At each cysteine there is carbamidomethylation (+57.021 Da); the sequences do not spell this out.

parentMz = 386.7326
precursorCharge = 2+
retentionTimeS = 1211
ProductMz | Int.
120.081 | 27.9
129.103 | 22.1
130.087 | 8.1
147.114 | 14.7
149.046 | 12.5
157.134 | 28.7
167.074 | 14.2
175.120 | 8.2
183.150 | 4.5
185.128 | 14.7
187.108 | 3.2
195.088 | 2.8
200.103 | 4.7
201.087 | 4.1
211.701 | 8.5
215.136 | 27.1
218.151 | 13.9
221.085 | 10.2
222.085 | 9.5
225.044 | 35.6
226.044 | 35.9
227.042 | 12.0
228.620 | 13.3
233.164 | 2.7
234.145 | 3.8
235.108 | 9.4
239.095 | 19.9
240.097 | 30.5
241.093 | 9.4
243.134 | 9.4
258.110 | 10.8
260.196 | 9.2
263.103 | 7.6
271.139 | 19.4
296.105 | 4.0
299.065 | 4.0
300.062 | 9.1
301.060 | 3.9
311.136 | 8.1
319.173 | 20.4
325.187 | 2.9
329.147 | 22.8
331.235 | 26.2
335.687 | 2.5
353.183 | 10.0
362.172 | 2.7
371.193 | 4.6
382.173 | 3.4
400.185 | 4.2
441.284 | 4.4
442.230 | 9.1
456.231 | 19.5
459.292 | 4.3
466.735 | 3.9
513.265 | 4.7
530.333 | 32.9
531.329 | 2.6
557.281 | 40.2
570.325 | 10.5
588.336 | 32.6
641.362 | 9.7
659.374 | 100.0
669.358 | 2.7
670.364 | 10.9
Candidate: LAEQLAK
Estimated confidence: 80%
Lower-ranked matches: IEAQALK, 10%
The evidence is split between these peptides.
Matched peaks (best match): y6 = 659.374; y5 = 588.336; a2 = 157.134; y3 = 331.235; AEQ internal = 329.147; y1-H2O = 129.103; y1 = 147.114; b2 = 185.128; y2 = 218.151; y5-H2O = 570.325; EQL-H2O internal = 353.183; y6-H2O = 641.362; b4 = 442.230; y1-NH3 = 130.087; AEQ-H2O internal = 311.136; EQL internal = 371.193; y4-H2O = 441.284; y4 = 459.292

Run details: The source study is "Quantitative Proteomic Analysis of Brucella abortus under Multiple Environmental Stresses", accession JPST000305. The sample material stems from Brucella abortus. Sample details: strain: 104-M; material: cells. Digestion of the proteins employed trypsin. Which instrument? Q Exactive.